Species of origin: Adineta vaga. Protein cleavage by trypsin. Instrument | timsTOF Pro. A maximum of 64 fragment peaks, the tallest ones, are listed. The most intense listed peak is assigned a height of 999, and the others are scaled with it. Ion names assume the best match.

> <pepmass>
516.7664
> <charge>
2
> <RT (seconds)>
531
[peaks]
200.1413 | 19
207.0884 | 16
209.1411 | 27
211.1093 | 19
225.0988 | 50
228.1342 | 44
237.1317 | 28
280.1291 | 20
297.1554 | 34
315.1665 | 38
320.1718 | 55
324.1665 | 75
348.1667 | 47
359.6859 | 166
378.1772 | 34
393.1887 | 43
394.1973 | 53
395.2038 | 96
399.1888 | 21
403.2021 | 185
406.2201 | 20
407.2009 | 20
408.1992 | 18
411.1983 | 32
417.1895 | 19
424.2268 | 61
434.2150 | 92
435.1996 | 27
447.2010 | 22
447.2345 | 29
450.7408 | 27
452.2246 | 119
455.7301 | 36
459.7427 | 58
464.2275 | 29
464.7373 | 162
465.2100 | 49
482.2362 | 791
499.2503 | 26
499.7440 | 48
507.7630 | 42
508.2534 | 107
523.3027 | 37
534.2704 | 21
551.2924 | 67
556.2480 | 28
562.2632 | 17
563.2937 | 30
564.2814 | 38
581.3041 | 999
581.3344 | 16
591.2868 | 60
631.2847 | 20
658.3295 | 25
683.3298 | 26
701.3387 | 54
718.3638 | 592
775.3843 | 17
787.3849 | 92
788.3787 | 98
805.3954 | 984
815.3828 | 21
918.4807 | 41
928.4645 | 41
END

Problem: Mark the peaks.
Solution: y3 +YGR = 395.2038, y4 +S = 482.2362, y5 +V = 581.3041, y6 +H = 718.3638, y6(2+) = 359.6859, y7 +S = 805.3954, y7(2+) = 403.2021, y8 +L = 918.4807, y8(2+) = 459.7427, b2 +NL = 228.1342, b3 +S = 315.1665, b4 +H = 452.2246, b5 +V = 551.2924, y3-NH3 = 378.1772, y4-H2O = 464.2275, y4-NH3 = 465.2100, y5-H2O = 563.2937, y5-NH3 = 564.2814, y6-NH3 = 701.3387, y7-H2O = 787.3849, y7-H2O(2+) = 394.1973, y8-H2O(2+) = 450.7408, b2-NH3 = 211.1093, b3-H2O = 297.1554, b4-H2O = 434.2150, b4-NH3 = 435.1996, b5-NH3 = 534.2704, a2 = 200.1413, a5 = 523.3027, p-H2O(2+) = 507.7630, p-NH3(2+) = 508.2534, SH-H2O internal = 207.0884, SH internal = 225.0988, SHV internal = 324.1665, SHVS internal = 411.1983

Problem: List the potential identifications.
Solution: NLSHVSYGR
Match confidence: almost certain

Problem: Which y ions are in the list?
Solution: y3, y4, y5, y6, y7 and y8.